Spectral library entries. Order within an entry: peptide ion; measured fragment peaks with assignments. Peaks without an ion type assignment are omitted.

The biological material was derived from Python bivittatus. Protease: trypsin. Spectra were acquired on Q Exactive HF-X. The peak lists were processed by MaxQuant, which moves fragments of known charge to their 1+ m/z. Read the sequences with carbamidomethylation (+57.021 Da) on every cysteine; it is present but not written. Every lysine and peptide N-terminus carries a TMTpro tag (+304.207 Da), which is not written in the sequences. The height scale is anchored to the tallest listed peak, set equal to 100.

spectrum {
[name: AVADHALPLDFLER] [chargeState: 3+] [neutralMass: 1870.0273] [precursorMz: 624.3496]
m/z|Relative|label
110.07|90|H immonium
120.08|3|F immonium
158.09|1|y1-NH3
175.12|15|y1
181.11|2|int HA-CO
183.15|5|int LP-CO
209.10|4|int HA
211.14|2|int LP
225.10|3|int DH-CO
253.09|2|int DH
261.16|1|int FL
263.10|1|int DF
287.13|2|y2-NH3
304.16|1|y2
305.21|1|tag ion
324.13|2|int ADH
326.17|9|int PLD
376.19|2|int LDF
376.25|7|b1
417.25|2|y3
473.24|5|int PLDF
475.32|8|b2
546.36|9|b3
547.29|1|y4-NH3
564.31|28|y4
586.32|3|int PLDFL
661.38|100|b4
679.34|9|y5
715.37|2|int PLDFLE
770.45|35|a5
780.43|12|b5-H2O
792.43|4|y6
798.44|100|b5
841.48|9|a6
851.47|4|b6-H2O
869.48|38|b6
872.46|2|y7-NH3
889.48|44|y7
954.57|1|a7
982.56|5|b7
1002.56|22|y8
1073.60|16|y9
1307.73|1|b10
}
Conf.: 99%

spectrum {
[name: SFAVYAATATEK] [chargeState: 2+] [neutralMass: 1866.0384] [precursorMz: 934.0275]
m/z|Relative|label
136.08|2|Y immonium
305.21|14|tag ion
364.25|3|a1
392.25|19|b1
451.32|31|y1
511.32|5|a2
521.31|2|b2-H2O
539.31|18|b2
580.36|12|y2
582.36|6|a3
610.35|48|b3
681.41|21|y3
709.42|49|b4
752.45|16|y4
835.48|2|y5-H2O
844.49|4|a5
853.49|18|y5
872.48|32|b5
906.52|2|y6-H2O
924.53|16|y6
943.52|27|b6
977.56|1|y7-H2O
995.57|19|y7
1014.56|22|b7
1097.59|5|b8-H2O
1115.60|10|b8
1140.62|4|y8-H2O
1158.63|25|y8
1168.63|8|b9-H2O
1186.64|3|b9
1257.70|9|y9
1287.69|5|b10
1328.74|5|y10
1398.72|3|b11-H2O
1416.73|4|b11
1475.81|4|y11
1867.04|100|prec
}
Conf.: 99%

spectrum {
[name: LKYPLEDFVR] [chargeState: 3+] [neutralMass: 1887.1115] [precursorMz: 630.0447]
m/z|Relative|label
120.08|22|F immonium
136.08|6|Y immonium
158.09|9|y1-NH3
175.12|65|y1
257.16|7|y2-NH3
274.19|5|y2
305.21|17|tag ion
390.30|10|a1
418.30|22|b1
421.26|100|y3
455.21|10|int PLED
536.28|27|y4
665.33|6|y5
850.60|23|b2
875.46|22|y7
1013.66|39|b3
1038.53|24|y8
1223.80|8|b5
1352.85|6|b6
1467.87|57|b7
1470.83|12|y9
}
Conf.: 99%

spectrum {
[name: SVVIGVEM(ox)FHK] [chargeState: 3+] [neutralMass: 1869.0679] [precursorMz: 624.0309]
m/z|Relative|label
110.07|48|H immonium
120.08|18|F immonium
157.10|5|int GV
257.14|4|int FH-CO
277.09|5|int EM(ox)
285.13|3|int FH
286.14|5|int GVE
305.21|19|tag ion
392.25|15|b1
451.32|76|y1
463.32|6|a2
473.30|3|b2-H2O
491.32|28|b2
562.39|6|a3
588.38|100|y2
590.38|67|b3
675.47|4|a4
703.47|39|b4
735.45|30|y3
760.49|92|b5
818.48|22|y4-CH4SO
831.56|6|a6
859.56|31|b6
882.48|6|y4
947.53|15|y5-CH4SO
988.60|24|b7
1011.53|7|y5
1071.64|11|b8-CH4SO
1103.62|23|y7-CH4SO
1135.64|4|b8
1167.62|7|y7
1216.70|16|y8-CH4SO
1280.70|4|y8
1315.77|5|y9-CH4SO
1355.77|4|b10-CH4SO
1870.08|20|prec
}
Conf.: 99%

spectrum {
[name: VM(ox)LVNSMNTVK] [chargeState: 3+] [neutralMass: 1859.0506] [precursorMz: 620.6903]
m/z|Relative|label
174.09|3|int NS-CO
184.07|4|int NS-H2O
188.10|3|int NT-CO
191.08|2|int SM-CO
198.09|5|int NT-H2O
202.08|11|int NS
214.12|4|int VN
216.10|11|int NT
219.08|2|int SM
246.09|2|int MN
305.21|12|tag ion
333.12|4|int NSM
376.29|7|a1
404.28|28|b1
451.32|100|y1
487.32|9|b2-CH4SO
550.39|43|y2
551.32|71|b2
600.40|12|b3-CH4SO
633.43|3|y3-H2O
636.41|11|a3
651.44|18|y3
664.40|76|b3
699.47|14|b4-CH4SO
735.48|11|a4
747.47|9|y4-H2O
748.45|10|y4-NH3
763.47|67|b4
813.52|6|b5-CH4SO
877.51|8|b5
900.55|5|b6-CH4SO
946.53|17|b6-H2O
964.55|29|b6
1095.59|3|b7
}
Conf.: 99%

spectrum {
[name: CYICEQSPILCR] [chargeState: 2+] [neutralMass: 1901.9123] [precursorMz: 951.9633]
m/z|Relative|label
175.12|83|y1
305.21|74|tag ion
318.12|24|y2-NH3
335.15|22|y2
431.21|19|y3-NH3
437.25|22|a1
448.23|18|y3
465.24|100|b1
600.31|30|a2
628.31|73|b2
641.34|25|y5-NH3
658.37|59|y5
713.40|30|a3
741.39|84|b3
745.40|39|y6
856.43|15|y7-NH3
873.46|73|y7
901.42|38|b4
1002.50|29|y8
1030.46|45|b5
1158.52|36|b6
1227.54|23|b7-H2O
1245.56|61|b7
1438.68|95|y11
1455.69|15|b9
}
Conf.: 99%